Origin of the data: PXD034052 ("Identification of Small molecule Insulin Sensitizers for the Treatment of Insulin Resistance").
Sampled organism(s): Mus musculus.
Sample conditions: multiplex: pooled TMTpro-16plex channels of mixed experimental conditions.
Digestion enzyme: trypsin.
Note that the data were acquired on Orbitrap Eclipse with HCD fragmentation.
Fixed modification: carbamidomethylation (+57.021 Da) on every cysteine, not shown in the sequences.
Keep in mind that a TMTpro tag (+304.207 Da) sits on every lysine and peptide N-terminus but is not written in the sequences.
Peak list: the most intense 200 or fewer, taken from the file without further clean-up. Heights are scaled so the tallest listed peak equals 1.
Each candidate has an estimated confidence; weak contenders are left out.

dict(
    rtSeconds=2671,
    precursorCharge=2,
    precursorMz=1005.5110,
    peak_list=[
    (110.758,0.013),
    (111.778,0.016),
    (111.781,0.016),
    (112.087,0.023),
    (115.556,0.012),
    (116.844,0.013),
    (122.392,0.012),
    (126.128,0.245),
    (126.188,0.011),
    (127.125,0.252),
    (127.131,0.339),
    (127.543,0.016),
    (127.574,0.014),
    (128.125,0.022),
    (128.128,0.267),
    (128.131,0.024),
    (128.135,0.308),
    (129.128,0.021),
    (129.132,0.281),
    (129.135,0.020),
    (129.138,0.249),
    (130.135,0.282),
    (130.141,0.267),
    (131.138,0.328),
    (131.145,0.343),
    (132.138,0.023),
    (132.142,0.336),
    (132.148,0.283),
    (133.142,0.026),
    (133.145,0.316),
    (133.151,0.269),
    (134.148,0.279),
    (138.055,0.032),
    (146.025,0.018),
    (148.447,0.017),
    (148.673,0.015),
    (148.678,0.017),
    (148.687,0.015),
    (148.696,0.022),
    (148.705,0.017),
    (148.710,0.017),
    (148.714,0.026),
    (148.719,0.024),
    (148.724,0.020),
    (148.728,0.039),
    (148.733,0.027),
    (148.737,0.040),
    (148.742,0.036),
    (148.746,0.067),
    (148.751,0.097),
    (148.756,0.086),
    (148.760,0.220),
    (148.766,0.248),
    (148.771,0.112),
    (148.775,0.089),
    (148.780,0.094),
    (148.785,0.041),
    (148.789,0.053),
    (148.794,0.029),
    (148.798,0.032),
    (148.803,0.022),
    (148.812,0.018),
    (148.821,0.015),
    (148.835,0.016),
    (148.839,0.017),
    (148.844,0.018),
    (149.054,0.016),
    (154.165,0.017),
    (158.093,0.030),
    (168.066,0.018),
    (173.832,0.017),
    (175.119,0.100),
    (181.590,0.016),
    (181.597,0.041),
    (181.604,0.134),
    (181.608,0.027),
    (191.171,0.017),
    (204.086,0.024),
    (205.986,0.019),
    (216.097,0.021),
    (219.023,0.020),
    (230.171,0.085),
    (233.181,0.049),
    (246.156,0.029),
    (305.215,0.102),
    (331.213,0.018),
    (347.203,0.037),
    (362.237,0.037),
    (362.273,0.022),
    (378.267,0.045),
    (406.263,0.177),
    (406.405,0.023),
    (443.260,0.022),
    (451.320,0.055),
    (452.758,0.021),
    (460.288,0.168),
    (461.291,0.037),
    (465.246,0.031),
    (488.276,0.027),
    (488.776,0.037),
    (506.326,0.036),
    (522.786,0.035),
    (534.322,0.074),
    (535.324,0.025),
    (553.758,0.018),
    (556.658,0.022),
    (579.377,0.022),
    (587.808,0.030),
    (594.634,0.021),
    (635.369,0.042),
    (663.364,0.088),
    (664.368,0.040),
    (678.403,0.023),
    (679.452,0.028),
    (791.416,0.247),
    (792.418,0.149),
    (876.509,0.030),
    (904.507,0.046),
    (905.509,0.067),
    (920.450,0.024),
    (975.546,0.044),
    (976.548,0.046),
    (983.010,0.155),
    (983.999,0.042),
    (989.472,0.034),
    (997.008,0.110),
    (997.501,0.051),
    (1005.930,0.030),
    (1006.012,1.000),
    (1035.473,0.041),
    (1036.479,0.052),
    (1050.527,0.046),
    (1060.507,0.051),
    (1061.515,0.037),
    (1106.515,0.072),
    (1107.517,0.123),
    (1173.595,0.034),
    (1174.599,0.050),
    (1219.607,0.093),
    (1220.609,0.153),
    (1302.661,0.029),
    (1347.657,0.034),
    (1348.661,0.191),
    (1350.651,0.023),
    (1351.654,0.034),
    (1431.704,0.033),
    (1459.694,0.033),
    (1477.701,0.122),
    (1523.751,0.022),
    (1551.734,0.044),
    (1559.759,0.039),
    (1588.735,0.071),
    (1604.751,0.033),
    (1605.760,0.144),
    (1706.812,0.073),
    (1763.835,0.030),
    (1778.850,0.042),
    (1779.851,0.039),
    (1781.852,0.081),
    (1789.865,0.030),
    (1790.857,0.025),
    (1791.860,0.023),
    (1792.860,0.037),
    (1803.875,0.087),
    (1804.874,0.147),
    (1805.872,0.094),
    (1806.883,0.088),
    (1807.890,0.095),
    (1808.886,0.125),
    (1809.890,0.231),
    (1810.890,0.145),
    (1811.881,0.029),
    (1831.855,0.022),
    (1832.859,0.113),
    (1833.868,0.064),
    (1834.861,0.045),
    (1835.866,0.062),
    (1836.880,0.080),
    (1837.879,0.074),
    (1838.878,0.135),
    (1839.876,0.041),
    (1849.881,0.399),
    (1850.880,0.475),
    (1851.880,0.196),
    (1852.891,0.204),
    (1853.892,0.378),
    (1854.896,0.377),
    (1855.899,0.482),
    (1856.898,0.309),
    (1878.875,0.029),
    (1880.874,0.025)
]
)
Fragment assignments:
mz,ion
175.119,y1
246.156,y2
347.203,y3
460.288,y4
920.450,y8
1035.473,y9
1106.515,y10
553.758,y10 2+
1347.657,y12
1604.751,y14
406.263,b1
534.322,b2
663.364,b3
791.416,b4
904.507,b5
975.546,b6
1219.607,b8
1350.651,b9
158.093,y1-NH3
443.260,y4-NH3
378.267,a1
506.326,a2
635.369,a3
876.509,a5
112.087,imm R-NH3
305.215,tag ion
126.128,reporter
127.125,reporter
127.131,reporter
128.125,reporter
128.128,reporter
128.131,reporter
128.135,reporter
129.128,reporter
129.132,reporter
129.135,reporter
129.138,reporter
130.135,reporter
130.141,reporter
131.138,reporter
131.145,reporter
132.138,reporter
132.142,reporter
132.148,reporter
133.142,reporter
133.145,reporter
133.151,reporter
134.148,reporter
461.291,y4 isotope
535.324,b2 isotope
664.368,b3 isotope
792.418,b4 isotope
976.548,b6 isotope
1036.479,y9 isotope
1351.654,b9 isotope
Leading candidate: TQEQLAS(fo)EMAELTAR 0.75
Observed mass: 2009.007 Da